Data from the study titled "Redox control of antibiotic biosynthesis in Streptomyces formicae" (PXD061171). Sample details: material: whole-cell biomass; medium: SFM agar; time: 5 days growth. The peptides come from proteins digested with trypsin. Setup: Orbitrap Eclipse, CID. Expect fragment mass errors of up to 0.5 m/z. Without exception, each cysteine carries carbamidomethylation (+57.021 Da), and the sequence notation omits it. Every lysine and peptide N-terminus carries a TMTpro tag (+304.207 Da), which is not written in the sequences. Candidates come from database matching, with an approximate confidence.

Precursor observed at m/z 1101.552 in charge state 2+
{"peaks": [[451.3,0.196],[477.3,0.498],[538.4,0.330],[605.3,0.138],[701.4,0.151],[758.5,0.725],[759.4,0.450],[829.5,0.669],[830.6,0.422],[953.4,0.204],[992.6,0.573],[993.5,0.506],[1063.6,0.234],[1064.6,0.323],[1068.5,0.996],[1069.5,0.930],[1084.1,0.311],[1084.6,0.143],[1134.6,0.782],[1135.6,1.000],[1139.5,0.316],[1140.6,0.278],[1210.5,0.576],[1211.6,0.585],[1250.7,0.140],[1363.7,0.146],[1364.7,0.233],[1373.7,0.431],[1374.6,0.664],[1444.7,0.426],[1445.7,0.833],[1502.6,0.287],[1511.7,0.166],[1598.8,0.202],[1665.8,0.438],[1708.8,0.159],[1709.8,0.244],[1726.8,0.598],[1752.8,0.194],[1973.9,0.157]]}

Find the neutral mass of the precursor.
Take the m/z, subtract 1.00728, multiply what remains by 2, and you get 2201.089 Da.

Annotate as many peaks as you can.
{"y1 +K": 451.3, "y2 +S": 538.4, "y3 +Y": 701.4, "y4 +G": 758.5, "y5 +A": 829.5, "y6 +Y": 992.6, "y7 +A": 1063.6, "y8 +A": 1134.6, "y10 +ND": 1363.7, "b2 +GD": 477.3, "b3 +Q": 605.3, "b6 +SFN": 953.4, "b7 +D": 1068.5, "b8 +A": 1139.5, "b9 +A": 1210.5, "b10 +Y": 1373.7, "b11 +A": 1444.7, "y13-NH3": 1708.8, "y4 isotope": 759.4, "y5 isotope": 830.6, "b8 isotope": 1140.6}

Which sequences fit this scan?
GDQSFNDAAYAGYSK [99%]

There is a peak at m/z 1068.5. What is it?
The signal at m/z 1068.5 is annotated b7: the first 7 residues (GDQSFND), charge 1+.

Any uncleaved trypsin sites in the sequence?
Missed cleavages: none.

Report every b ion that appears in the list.
b2, b3, b6, b7, b8, b9, b10 and b11.